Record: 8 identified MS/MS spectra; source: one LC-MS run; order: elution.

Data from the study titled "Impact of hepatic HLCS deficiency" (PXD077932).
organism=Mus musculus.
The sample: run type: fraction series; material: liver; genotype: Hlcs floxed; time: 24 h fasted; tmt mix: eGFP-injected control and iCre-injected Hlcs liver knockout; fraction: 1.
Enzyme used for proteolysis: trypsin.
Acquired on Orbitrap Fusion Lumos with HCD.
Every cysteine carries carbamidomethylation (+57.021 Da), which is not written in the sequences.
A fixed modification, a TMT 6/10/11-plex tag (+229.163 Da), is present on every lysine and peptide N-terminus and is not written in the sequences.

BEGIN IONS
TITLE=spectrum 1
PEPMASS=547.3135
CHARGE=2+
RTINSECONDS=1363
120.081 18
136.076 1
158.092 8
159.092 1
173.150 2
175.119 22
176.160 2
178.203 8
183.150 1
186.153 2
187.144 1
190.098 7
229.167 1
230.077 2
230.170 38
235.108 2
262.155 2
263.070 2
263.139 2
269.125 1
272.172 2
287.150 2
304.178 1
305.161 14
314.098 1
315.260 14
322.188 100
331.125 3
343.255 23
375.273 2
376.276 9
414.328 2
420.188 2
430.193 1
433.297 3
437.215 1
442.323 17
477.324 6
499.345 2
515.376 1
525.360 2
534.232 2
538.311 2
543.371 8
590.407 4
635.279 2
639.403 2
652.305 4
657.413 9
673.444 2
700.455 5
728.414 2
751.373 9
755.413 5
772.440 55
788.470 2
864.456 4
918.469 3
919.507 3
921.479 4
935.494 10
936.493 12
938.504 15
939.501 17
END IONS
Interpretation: IVTNDFR
Confidence: very high, 99%
Chemical formula: C46[13C]4H81N12[15N]O14
Calculated monoisotopic mass: 1092.6130 Da
Mass error: -0.5 ppm
Bond coverage: 6 of 6
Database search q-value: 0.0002
Organism: Mus musculus
Matched peaks:
| m/z | ion |
|---|---|
| 175.119 | y1 |
| 322.188 | y2 |
| 437.215 | y3 |
| 652.305 | y5 |
| 751.373 | y6 |
| 343.255 | b1 |
| 442.323 | b2 |
| 543.371 | b3 |
| 657.413 | b4 |
| 772.440 | b5 |
| 919.507 | b6 |
| 158.092 | y1-NH3 |
| 304.178 | y2-H2O |
| 305.161 | y2-NH3 |
| 420.188 | y3-NH3 |
| 534.232 | y4-NH3 |
| 635.279 | y5-NH3 |
| 525.360 | b3-H2O |
| 639.403 | b4-H2O |
| 755.413 | b5-NH3 |
| 315.260 | a1 |
| 414.328 | a2 |
| 515.376 | a3 |
| 538.311 | prec-H2O(2+) |
| 230.077 | internal-ND |
| 331.125 | internal-TND |
| 430.193 | internal-VTND |
| 120.081 | Imm-F |
| 230.170 | intact tag |

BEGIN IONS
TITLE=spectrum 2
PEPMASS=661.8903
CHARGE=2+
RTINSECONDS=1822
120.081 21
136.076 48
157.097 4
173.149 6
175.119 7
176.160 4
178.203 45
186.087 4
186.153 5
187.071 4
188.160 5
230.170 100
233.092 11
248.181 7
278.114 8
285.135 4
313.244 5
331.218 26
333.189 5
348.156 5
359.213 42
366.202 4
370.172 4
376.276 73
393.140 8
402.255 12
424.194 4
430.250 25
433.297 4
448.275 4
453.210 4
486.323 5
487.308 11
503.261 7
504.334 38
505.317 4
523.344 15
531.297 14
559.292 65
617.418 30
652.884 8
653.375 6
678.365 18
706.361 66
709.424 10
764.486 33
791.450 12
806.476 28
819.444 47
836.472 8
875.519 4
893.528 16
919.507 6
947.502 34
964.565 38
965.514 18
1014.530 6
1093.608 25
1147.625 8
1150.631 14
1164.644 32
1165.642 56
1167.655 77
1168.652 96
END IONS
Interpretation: EAEFLQK
Confidence: very high, 99%
Chemical formula: C55[13C]8H101N11[15N]2O17
Calculated monoisotopic mass: 1321.7647 Da
Mass error: +1.0 ppm
Bond coverage: 6 of 6
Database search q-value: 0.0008
Matched peaks:
| m/z | ion |
|---|---|
| 376.276 | y1 |
| 504.334 | y2 |
| 617.418 | y3 |
| 764.486 | y4 |
| 893.528 | y5 |
| 964.565 | y6 |
| 359.213 | b1 |
| 430.250 | b2 |
| 559.292 | b3 |
| 706.361 | b4 |
| 819.444 | b5 |
| 947.502 | b6 |
| 486.323 | y2-H2O |
| 487.308 | y2-NH3 |
| 875.519 | y5-H2O |
| 331.218 | a1 |
| 402.255 | a2 |
| 531.297 | a3 |
| 678.365 | a4 |
| 791.450 | a5 |
| 919.507 | a6 |
| 652.884 | prec-H2O(2+) |
| 653.375 | prec-NH3(2+) |
| 348.156 | internal-AEF |
| 120.081 | Imm-F |
| 230.170 | intact tag |

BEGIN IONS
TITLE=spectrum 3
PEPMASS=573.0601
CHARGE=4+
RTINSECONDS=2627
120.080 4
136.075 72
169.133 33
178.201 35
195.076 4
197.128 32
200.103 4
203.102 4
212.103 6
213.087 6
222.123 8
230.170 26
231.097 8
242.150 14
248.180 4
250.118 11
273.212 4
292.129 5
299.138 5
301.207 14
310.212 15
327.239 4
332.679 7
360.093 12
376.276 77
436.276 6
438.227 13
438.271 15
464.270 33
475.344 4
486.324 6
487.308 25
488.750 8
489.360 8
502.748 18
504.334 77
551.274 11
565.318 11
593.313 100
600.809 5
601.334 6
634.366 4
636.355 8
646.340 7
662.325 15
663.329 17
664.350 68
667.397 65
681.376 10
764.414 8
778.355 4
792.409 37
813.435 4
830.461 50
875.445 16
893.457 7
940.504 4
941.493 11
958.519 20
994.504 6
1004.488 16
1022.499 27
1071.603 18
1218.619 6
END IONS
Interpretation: AYEAQTEPVLQYYQK
Confidence: very high, 99%
Chemical formula: C100[13C]8H163N21[15N]2O31
Calculated monoisotopic mass: 2288.2094 Da
Mass error: +0.8 ppm
Bond coverage: 13 of 14
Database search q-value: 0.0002
Organism: Mus musculus
Matched peaks:
| m/z | ion |
|---|---|
| 376.276 | y1 |
| 504.334 | y2 |
| 667.397 | y3 |
| 830.461 | y4 |
| 958.519 | y5 |
| 1071.603 | y6 |
| 634.366 | y8(2+) |
| 813.435 | y11(2+) |
| 301.207 | b1 |
| 464.270 | b2 |
| 593.313 | b3 |
| 664.350 | b4 |
| 792.409 | b5 |
| 893.457 | b6 |
| 1022.499 | b7 |
| 1218.619 | b9 |
| 486.324 | y2-H2O |
| 487.308 | y2-NH3 |
| 941.493 | y5-NH3 |
| 646.340 | b4-H2O |
| 875.445 | b6-H2O |
| 1004.488 | b7-H2O |
| 273.212 | a1 |
| 436.276 | a2 |
| 565.318 | a3 |
| 636.355 | a4 |
| 764.414 | a5 |
| 994.504 | a7 |
| 169.133 | internal-PV-CO |
| 197.128 | internal-PV |
| 200.103 | internal-AQ |
| 203.102 | internal-TE-CO |
| 213.087 | internal-TE-H2O |
| 231.097 | internal-TE |
| 242.150 | internal-LQ |
| 292.129 | internal-QY |
| 310.212 | internal-PVL |
| 438.271 | internal-PVLQ |
| 601.334 | internal-PVLQY |
| 136.075 | Imm-Y |
| 230.170 | intact tag |

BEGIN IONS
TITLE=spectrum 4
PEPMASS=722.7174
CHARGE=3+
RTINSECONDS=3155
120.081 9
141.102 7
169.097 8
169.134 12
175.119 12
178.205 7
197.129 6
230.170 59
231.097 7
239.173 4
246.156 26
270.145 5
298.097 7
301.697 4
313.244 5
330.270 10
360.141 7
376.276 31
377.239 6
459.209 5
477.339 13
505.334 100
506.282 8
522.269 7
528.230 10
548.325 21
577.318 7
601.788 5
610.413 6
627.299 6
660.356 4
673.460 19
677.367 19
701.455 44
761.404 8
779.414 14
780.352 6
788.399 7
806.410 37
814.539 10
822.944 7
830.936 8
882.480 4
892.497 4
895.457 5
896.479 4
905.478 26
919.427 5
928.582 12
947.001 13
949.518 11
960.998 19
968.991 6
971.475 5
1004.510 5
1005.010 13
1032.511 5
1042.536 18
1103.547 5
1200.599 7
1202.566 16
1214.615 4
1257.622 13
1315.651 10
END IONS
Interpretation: FEATTLGPALREEFEAR
Confidence: very high, 99%
Chemical formula: C94[13C]4H153N24[15N]O30
Calculated monoisotopic mass: 2165.1320 Da
Mass error: -0.7 ppm
Bond coverage: 11 of 16
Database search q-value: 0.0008
Organism: Mus musculus
Matched peaks:
| m/z | ion |
|---|---|
| 175.119 | y1 |
| 246.156 | y2 |
| 522.269 | y4 |
| 780.352 | y6 |
| 830.936 | y15(2+) |
| 895.457 | y16(2+) |
| 377.239 | b1 |
| 506.282 | b2 |
| 577.318 | b3 |
| 779.414 | b5 |
| 892.497 | b6 |
| 949.518 | b7 |
| 822.944 | b13(2+) |
| 896.479 | b14(2+) |
| 960.998 | b15(2+) |
| 919.427 | y7-NH3 |
| 1032.511 | y8-NH3 |
| 1103.547 | y9-NH3 |
| 1200.599 | y10-NH3 |
| 1257.622 | y11-NH3 |
| 660.356 | b4-H2O |
| 761.404 | b5-H2O |
| 120.081 | Imm-F |
| 230.170 | intact tag |

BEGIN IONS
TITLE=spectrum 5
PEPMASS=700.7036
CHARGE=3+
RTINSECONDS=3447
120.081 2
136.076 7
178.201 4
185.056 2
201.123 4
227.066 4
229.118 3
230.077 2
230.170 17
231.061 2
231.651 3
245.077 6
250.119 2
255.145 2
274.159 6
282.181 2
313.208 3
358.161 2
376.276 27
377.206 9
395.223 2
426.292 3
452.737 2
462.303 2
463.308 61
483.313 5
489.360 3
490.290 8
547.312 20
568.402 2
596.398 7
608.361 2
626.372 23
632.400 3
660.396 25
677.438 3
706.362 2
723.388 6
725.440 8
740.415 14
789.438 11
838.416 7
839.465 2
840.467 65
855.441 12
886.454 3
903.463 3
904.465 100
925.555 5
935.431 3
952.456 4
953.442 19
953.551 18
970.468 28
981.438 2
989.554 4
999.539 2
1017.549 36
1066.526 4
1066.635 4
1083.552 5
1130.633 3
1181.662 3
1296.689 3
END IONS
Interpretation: M(+15.99)IGLEDLIDDNYSK
Confidence: very high, 99%
Chemical formula: C86[13C]8H152N18[15N]2O31S
Calculated monoisotopic mass: 2099.0862 Da
Mass error: +1.3 ppm
Bond coverage: 13 of 13
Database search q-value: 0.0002
Organism: Mus musculus
Matched peaks:
| m/z | ion |
|---|---|
| 376.276 | y1 |
| 463.308 | y2 |
| 626.372 | y3 |
| 740.415 | y4 |
| 855.441 | y5 |
| 970.468 | y6 |
| 1083.552 | y7 |
| 377.206 | b1 |
| 490.290 | b2 |
| 547.312 | b3 |
| 660.396 | b4 |
| 789.438 | b5 |
| 904.465 | b6 |
| 1017.549 | b7 |
| 1130.633 | b8 |
| 608.361 | y3-H2O |
| 723.388 | y4-NH3 |
| 838.416 | y5-NH3 |
| 952.456 | y6-H2O |
| 953.442 | y6-NH3 |
| 1066.526 | y7-NH3 |
| 426.292 | b2-CH4SO |
| 483.313 | b3-CH4SO |
| 596.398 | b4-CH4SO |
| 725.440 | b5-CH4SO |
| 840.467 | b6-CH4SO |
| 886.454 | b6-H2O |
| 953.551 | b7-CH4SO |
| 999.539 | b7-H2O |
| 1066.635 | b8-CH4SO |
| 1181.662 | b9-CH4SO |
| 1296.689 | b10-CH4SO |
| 632.400 | a4 |
| 989.554 | a7 |
| 201.123 | internal-DL-CO |
| 227.066 | internal-ED-H2O |
| 229.118 | internal-DL |
| 230.077 | internal-DN |
| 231.061 | internal-DD |
| 245.077 | internal-ED |
| 358.161 | internal-LED |
| 136.076 | Imm-Y |
| 230.170 | intact tag |

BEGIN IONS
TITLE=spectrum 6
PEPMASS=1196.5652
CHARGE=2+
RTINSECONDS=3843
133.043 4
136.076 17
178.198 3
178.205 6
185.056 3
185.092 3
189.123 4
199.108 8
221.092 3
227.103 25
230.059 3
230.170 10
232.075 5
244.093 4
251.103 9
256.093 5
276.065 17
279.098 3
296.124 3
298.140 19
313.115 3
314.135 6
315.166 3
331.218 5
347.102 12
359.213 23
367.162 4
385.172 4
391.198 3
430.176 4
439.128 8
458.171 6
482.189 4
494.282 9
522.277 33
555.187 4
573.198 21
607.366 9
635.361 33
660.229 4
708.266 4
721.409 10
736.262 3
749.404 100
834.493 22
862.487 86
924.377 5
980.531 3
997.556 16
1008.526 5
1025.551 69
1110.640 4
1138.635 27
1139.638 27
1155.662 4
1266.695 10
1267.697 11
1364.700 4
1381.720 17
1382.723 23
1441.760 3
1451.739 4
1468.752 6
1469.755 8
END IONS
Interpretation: EYLNLYLQDSPEACDYGL
Confidence: very high, 99%
Chemical formula: C104[13C]4H159N22[15N]O36S
Calculated monoisotopic mass: 2391.1143 Da
Mass error: +0.6 ppm
Bond coverage: 11 of 17
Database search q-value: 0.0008
Organism: Mus musculus
Matched peaks:
| m/z | ion |
|---|---|
| 189.123 | y2 |
| 924.377 | y8 |
| 359.213 | b1 |
| 522.277 | b2 |
| 635.361 | b3 |
| 749.404 | b4 |
| 862.487 | b5 |
| 1025.551 | b6 |
| 1138.635 | b7 |
| 1266.695 | b8 |
| 1381.720 | b9 |
| 1468.752 | b10 |
| 1008.526 | b6-NH3 |
| 1364.700 | b9-NH3 |
| 1451.739 | b10-NH3 |
| 331.218 | a1 |
| 494.282 | a2 |
| 607.366 | a3 |
| 721.409 | a4 |
| 834.493 | a5 |
| 997.556 | a6 |
| 1110.640 | a7 |
| 185.092 | internal-SP |
| 199.108 | internal-PE-CO |
| 221.092 | internal-YG |
| 227.103 | internal-PE |
| 232.075 | internal-AC |
| 244.093 | internal-QD |
| 251.103 | internal-DY-CO |
| 276.065 | internal-CD |
| 279.098 | internal-DY |
| 296.124 | internal-SPE-H2O |
| 298.140 | internal-PEA |
| 314.135 | internal-SPE |
| 347.102 | internal-ACD |
| 385.172 | internal-SPEA |
| 391.198 | internal-YLN |
| 439.128 | internal-CDY |
| 458.171 | internal-PEAC |
| 573.198 | internal-PEACD |
| 736.262 | internal-PEACDY |
| 133.043 | Imm-C(cam) |
| 136.076 | Imm-Y |
| 230.170 | intact tag |
| 1139.638 | b7 isotope |
| 1267.697 | b8 isotope |
| 1382.723 | b9 isotope |
| 1469.755 | b10 isotope |

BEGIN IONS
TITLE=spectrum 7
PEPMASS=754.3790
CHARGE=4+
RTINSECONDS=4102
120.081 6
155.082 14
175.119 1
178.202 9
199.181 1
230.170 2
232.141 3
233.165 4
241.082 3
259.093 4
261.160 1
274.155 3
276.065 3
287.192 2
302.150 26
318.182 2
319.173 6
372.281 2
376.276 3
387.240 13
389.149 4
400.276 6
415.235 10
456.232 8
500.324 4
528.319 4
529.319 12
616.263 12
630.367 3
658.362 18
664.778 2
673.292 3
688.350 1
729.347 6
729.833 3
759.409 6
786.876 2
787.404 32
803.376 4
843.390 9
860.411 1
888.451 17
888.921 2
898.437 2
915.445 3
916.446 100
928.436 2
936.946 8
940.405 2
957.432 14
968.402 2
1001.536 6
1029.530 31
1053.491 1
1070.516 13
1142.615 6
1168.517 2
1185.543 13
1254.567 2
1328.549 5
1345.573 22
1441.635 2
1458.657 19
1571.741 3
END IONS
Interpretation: GIEEEEILPGFILCDLNNLCHSGR
Confidence: very high, 99%
Chemical formula: C127[13C]4H209N34[15N]O42S2
Calculated monoisotopic mass: 3013.4840 Da
Mass error: +0.9 ppm
Bond coverage: 21 of 23
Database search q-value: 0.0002
Organism: Mus musculus
Matched peaks:
| m/z | ion |
|---|---|
| 175.119 | y1 |
| 232.141 | y2 |
| 319.173 | y3 |
| 456.232 | y4 |
| 616.263 | y5 |
| 729.347 | y6 |
| 843.390 | y7 |
| 957.432 | y8 |
| 1070.516 | y9 |
| 1185.543 | y10 |
| 1345.573 | y11 |
| 673.292 | y11(2+) |
| 1458.657 | y12 |
| 729.833 | y12(2+) |
| 1571.741 | y13 |
| 936.946 | y16(2+) |
| 287.192 | b1 |
| 400.276 | b2 |
| 529.319 | b3 |
| 658.362 | b4 |
| 787.404 | b5 |
| 916.446 | b6 |
| 1029.530 | b7 |
| 1142.615 | b8 |
| 940.405 | y8-NH3 |
| 1053.491 | y9-NH3 |
| 1168.517 | y10-NH3 |
| 1328.549 | y11-NH3 |
| 664.778 | y11-NH3(2+) |
| 1441.635 | y12-NH3 |
| 928.436 | y16-NH3(2+) |
| 898.437 | b6-H2O |
| 372.281 | a2 |
| 630.367 | a4 |
| 759.409 | a5 |
| 888.451 | a6 |
| 1001.536 | a7 |
| 155.082 | internal-PG |
| 233.165 | internal-FI-CO |
| 241.082 | internal-EE-H2O |
| 259.093 | internal-EE |
| 261.160 | internal-FI |
| 276.065 | internal-CD |
| 302.150 | internal-PGF |
| 318.182 | internal-GFI |
| 389.149 | internal-LCD |
| 415.235 | internal-LPGF |
| 528.319 | internal-PGFIL |
| 688.350 | internal-PGFILC |
| 120.081 | Imm-F |
| 230.170 | intact tag |

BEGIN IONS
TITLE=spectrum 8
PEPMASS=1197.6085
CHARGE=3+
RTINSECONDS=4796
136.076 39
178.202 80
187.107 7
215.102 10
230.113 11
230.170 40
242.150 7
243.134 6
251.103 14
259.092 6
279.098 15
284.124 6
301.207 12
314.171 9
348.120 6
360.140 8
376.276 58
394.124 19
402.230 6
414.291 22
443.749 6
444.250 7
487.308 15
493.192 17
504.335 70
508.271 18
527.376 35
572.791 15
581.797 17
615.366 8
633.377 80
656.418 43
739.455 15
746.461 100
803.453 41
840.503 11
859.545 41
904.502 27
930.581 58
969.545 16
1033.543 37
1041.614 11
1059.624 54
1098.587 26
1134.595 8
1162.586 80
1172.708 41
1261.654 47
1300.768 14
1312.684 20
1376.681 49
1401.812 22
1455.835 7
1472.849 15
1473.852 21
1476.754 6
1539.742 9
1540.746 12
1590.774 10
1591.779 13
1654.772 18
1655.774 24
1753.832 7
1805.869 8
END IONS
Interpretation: ALLEM(+15.99)TEEVDYDVDSYATQLEAILEQK
Confidence: very high, 99%
Chemical formula: C152[13C]8H254N32[15N]2O56S
Calculated monoisotopic mass: 3589.8003 Da
Mass error: +0.9 ppm
Bond coverage: 24 of 26
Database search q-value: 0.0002
Organism: Mus musculus
Matched peaks:
| m/z | ion |
|---|---|
| 376.276 | y1 |
| 504.335 | y2 |
| 633.377 | y3 |
| 746.461 | y4 |
| 859.545 | y5 |
| 930.581 | y6 |
| 1059.624 | y7 |
| 1172.708 | y8 |
| 1300.768 | y9 |
| 1401.812 | y10 |
| 1472.849 | y11 |
| 301.207 | b1 |
| 414.291 | b2 |
| 527.376 | b3 |
| 656.418 | b4 |
| 803.453 | b5 |
| 904.502 | b6 |
| 1033.543 | b7 |
| 1162.586 | b8 |
| 1261.654 | b9 |
| 1376.681 | b10 |
| 1539.742 | b11 |
| 1654.772 | b12 |
| 1753.832 | b13 |
| 487.308 | y2-NH3 |
| 615.366 | y3-H2O |
| 1041.614 | y7-H2O |
| 1455.835 | y11-NH3 |
| 739.455 | b5-CH4SO |
| 840.503 | b6-CH4SO |
| 969.545 | b7-CH4SO |
| 1098.587 | b8-CH4SO |
| 1312.684 | b10-CH4SO |
| 1590.774 | b12-CH4SO |
| 1134.595 | a8 |
| 187.107 | internal-VD-CO |
| 215.102 | internal-VD |
| 230.113 | internal-TQ |
| 242.150 | internal-QL |
| 243.134 | internal-LE |
| 251.103 | internal-SY |
| 259.092 | internal-EE |
| 279.098 | internal-DY |
| 314.171 | internal-LEA |
| 360.140 | internal-TEE |
| 394.124 | internal-DYD |
| 493.192 | internal-VDYD |
| 136.076 | Imm-Y |
| 230.170 | intact tag |
| 1473.852 | y11 isotope |
| 1540.746 | b11 isotope |
| 1591.779 | b12-CH4SO isotope |
| 1655.774 | b12 isotope |